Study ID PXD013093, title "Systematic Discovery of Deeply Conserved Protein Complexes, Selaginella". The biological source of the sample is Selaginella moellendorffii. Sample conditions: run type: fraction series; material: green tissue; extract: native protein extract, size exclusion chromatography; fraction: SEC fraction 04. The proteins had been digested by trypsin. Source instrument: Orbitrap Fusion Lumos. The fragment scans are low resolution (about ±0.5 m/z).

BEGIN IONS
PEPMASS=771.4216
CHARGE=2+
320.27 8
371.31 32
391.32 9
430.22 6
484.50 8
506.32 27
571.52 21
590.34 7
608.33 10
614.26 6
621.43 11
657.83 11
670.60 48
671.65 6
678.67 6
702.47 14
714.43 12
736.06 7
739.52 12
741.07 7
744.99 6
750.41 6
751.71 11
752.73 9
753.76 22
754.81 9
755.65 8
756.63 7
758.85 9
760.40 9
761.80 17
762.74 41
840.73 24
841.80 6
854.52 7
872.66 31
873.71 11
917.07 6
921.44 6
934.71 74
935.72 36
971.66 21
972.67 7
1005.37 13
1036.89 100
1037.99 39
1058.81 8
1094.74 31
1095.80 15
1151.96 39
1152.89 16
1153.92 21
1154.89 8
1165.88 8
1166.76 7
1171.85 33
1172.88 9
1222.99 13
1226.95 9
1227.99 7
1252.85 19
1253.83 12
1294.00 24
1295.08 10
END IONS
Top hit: TM[Oxidation]AADPVAVVSIPVR
Probability correct: 99%
Modifications: oxidation on M2
Theoretical neutral mass: 1540.8283 Da
Precursor error: +0.2 ppm
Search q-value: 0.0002
Observed mass: 1540.829 Da
Stretches of unproven order: T1-M2, P6-V7, A8-V9, P13-R15
Peak labels:
371.31,y3
484.50,y4
571.52,y5
670.60,y6
840.73,y8
1036.89,y10
1151.96,y11
1222.99,y12
1294.00,y13
320.27,b3
391.32,b4
506.32,b5
702.47,b7
872.66,b9
971.66,b10
1058.81,b11
1171.85,b12
751.71,y7-H2O
854.52,b9-H2O
1153.92,b12-H2O
762.74,prec-H2O++
671.65,y6 iso1
841.80,y8 iso1
873.71,b9 iso1
972.67,b10 iso1
1037.99,y10 iso1
1152.89,y11 iso1
1154.89,b12-H2O iso1
1172.88,b12 iso1
1295.08,y13 iso1